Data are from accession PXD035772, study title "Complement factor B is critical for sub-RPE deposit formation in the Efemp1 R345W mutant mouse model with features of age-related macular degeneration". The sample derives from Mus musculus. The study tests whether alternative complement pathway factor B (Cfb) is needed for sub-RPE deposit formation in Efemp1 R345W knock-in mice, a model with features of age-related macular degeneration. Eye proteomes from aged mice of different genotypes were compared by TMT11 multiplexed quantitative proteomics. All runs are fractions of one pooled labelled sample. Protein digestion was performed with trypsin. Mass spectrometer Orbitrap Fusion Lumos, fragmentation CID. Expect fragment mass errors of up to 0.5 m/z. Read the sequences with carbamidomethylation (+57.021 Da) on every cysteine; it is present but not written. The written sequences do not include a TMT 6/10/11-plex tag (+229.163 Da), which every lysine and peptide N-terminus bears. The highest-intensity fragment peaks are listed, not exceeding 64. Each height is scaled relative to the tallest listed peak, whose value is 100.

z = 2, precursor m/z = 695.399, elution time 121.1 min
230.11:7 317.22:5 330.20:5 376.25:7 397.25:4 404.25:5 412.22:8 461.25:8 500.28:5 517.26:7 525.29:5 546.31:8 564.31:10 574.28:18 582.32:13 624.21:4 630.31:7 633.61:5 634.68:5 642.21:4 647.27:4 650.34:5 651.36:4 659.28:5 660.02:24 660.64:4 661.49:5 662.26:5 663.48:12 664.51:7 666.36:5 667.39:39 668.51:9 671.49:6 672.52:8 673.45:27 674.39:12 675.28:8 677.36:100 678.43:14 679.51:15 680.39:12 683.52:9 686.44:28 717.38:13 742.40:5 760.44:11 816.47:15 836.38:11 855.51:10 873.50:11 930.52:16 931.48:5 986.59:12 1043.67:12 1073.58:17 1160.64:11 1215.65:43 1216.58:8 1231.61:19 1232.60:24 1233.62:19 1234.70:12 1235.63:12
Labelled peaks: b1 = 317.22, y3-NH3 = 330.20, a2 = 376.25, b2 = 404.25, b3 = 461.25, y5-NH3 = 500.28, y5 = 517.26, a4 = 546.31, b4 = 574.28, y6 = 630.31, b5 = 673.45, b5 13C = 674.39, precursor-H2O++ = 686.44, y7 = 717.38, b6-H2O = 742.40, b6 = 760.44, y8 = 816.47, b7-H2O = 855.51, b7 = 873.50, b8 = 930.52, b8 13C = 931.48, y10 = 986.59, b9 = 1043.67, y11 = 1073.58, b11 = 1215.65, b11 13C = 1216.58
Peptide matches:
1) SSGIVSLGIGDR (prob. 99%)
Modified residues: only the fixed ones; Formula: C56[13C]4H105N16[15N]O20; Calculated monoisotopic mass: 1388.7826 Da; Bond coverage: 10 of 11; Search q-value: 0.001; Neutral mass: 1388.783 Da; Cleavage: one end was not made by the enzyme; Order taken from the database: G10-D11